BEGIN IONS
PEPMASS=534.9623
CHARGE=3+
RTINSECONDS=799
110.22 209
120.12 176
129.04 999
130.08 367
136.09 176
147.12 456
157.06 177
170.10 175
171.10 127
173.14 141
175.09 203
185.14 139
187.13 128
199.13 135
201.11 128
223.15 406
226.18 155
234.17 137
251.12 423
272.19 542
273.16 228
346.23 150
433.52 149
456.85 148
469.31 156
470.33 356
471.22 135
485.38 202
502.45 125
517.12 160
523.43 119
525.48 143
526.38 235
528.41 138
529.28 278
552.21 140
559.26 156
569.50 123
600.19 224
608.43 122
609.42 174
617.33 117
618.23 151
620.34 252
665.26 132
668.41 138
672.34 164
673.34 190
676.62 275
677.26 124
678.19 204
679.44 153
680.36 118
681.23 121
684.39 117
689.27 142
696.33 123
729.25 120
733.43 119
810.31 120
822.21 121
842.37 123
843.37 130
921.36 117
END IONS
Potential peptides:
1. HLITSLQNHNGQLK: high
Modified residues: none; Formula: C69H115N23O21; Calculated monoisotopic mass: 1601.8638 Da; Backbone bonds with an ion: 11 of 13; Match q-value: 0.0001; Taxon: Drosophila melanogaster; Order not shown by the fragments: T4-S5, N10-G11
Peaks accounted for: 147.12 [y1] | 559.26 [y5] | 696.33 [y6] | 810.31 [y7] | 526.38 [y9 2+] | 620.34 [y11 2+] | 677.26 [y12 2+] | 733.43 [y13 2+] | 251.12 [b2] | 552.21 [b5] | 665.26 [b6] | 608.43 [b11 2+] | 672.34 [b12 2+] | 129.04 [y1-H2O] | 346.23 [b3-H2O] | 223.15 [a2] | 529.28 [precursor-H2O 3+]

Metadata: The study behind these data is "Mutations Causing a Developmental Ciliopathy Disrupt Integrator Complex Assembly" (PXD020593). Species listed for the study: Drosophila melanogaster and Homo sapiens. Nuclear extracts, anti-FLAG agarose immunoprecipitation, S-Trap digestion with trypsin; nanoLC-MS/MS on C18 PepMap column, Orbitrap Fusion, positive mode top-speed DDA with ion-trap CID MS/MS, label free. Sample conditions: strain: S2. Digestion was done with trypsin. Spectra were acquired on Orbitrap Fusion. Fragment m/z values are accurate only to about 0.5.